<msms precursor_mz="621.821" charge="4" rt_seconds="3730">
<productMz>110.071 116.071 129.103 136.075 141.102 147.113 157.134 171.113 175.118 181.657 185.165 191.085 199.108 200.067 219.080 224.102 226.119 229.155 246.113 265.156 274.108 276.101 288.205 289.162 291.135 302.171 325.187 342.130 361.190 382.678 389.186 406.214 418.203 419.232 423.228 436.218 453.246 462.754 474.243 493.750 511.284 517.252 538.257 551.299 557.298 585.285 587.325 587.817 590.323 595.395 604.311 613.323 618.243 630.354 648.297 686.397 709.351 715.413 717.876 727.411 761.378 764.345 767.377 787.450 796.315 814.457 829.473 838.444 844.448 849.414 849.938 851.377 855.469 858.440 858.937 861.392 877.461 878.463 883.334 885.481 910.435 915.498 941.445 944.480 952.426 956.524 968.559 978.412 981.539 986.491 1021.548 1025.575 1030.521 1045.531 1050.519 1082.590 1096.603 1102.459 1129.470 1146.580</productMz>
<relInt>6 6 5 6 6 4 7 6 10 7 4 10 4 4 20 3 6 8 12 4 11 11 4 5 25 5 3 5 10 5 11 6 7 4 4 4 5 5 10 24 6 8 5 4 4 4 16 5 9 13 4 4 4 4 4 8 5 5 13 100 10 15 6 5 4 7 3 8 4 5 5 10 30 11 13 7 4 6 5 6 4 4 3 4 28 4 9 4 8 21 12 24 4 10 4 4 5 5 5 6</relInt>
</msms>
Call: LAGVQYHPEVMHTPHGQQVLSR - 90%
Mods: none
Chemical formula: C109H170N34O31S
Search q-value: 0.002
Protein match: GMP synthase [glutamine-hydrolyzing] (guaA, P9WMS7)
Protein's organism: Mycobacterium tuberculosis
Peak identities: y15++ isotope = 858.937, y9+ = 1021.548, y15++ = 858.440, y1+ = 175.118, a2+ = 157.134, imm(Y) = 136.075, b21-H2O++ = 1146.580, y9++ = 511.284, y20+++ = 767.377, imm(H) = 110.071, b15++ = 849.414, y8++ = 462.754, y15-NH3++ = 849.938, y7+ = 787.450, b11-H2O++ = 604.311
Looks chimeric with: M[+15.9949]AGLQPLVEGGR (2+), giving b2+ = 219.080, b3+ = 276.101, y3+ = 289.162, b4+ = 389.186, y4+ = 418.203, y6+ = 630.354, y7+ = 727.411, y8+ = 855.469, y9+ = 968.559, y10+ = 1025.575

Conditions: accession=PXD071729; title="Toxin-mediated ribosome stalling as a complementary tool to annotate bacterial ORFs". The material is from Mycobacterium tuberculosis H37Rv. Protease used: trypsin. Instrument = Orbitrap Eclipse.